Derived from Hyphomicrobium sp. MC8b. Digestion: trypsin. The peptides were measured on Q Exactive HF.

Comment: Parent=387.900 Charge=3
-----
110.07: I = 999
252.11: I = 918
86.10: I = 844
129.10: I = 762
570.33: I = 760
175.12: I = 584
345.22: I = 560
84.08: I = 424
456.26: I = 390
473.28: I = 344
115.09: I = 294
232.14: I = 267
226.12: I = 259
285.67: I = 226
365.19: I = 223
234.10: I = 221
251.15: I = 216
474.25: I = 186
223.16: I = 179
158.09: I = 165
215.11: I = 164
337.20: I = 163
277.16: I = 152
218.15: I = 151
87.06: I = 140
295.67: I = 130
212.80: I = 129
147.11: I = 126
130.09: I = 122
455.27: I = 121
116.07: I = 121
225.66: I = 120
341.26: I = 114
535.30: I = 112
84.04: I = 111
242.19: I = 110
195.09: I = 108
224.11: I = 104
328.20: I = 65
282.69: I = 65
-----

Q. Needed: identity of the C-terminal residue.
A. Arginine (R).

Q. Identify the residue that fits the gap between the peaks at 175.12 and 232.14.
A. A difference of 57.02 is observed; it matches glycine (G), residue mass 57.02.

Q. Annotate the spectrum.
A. {"y1+": 175.12, "y2+": 232.14, "y3+": 345.22, "y4+": 473.28, "y5+": 570.33, "y5++": 285.67, "b3+": 252.11, "b4+": 365.19, "y1-NH3+": 158.09, "y2-NH3+": 215.11, "y3-NH3+": 328.20, "y4-H2O+": 455.27, "y4-NH3+": 456.26, "y5-NH3++": 277.16, "b3-H2O+": 234.10, "a2+": 87.06, "a3+": 224.11, "a4+": 337.20, "internal GH": 195.09, "internal HL-CO": 223.16, "internal PQ": 226.12, "internal LK": 242.19, "internal HL": 251.15, "internal LKV": 341.26, "immonium Q-NH3": 84.04, "immonium K-NH3": 84.08, "immonium L/I": 86.10, "immonium H": 110.07}

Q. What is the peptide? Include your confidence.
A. {"GGHLKVPQIGR": "99%"}

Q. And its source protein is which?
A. UDP-3-O-acylglucosamine N-acyltransferase (lpxD, N0B3D0, Hyphomicrobium denitrificans), residues 203 to 213.

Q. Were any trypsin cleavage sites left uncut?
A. 1, namely after K5.